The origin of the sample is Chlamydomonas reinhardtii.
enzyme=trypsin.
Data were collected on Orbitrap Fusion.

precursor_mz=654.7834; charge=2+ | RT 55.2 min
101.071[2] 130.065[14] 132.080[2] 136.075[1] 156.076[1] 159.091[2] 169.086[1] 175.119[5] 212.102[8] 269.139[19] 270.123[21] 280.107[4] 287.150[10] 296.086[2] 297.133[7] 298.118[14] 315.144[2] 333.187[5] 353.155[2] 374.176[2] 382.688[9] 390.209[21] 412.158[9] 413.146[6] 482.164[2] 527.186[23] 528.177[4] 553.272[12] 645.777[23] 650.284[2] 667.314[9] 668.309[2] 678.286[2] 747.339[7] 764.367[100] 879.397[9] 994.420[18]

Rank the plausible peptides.
QWDDPNYGGTR
Assignment confidence: very strong, 99%

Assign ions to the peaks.
ion	m/z
a1	101.071
Imm-Y	136.075
Imm-W	159.091
y1	175.119
PN internal	212.102
a2	287.150
b2-H2O	297.133
b2-NH3	298.118
b2	315.144
y3	333.187
y7-NH3^2	374.176
y7^2	382.688
y4	390.209
b3-H2O	412.158
b3-NH3	413.146
b4-H2O	527.186
y5	553.272
p-H2O^2	645.777
y6-NH3	650.284
y6	667.314
y7-NH3	747.339
y7	764.367
y8	879.397
y9	994.420

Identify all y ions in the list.
y1, y3, y4, y5, y6, y7, y8 and y9.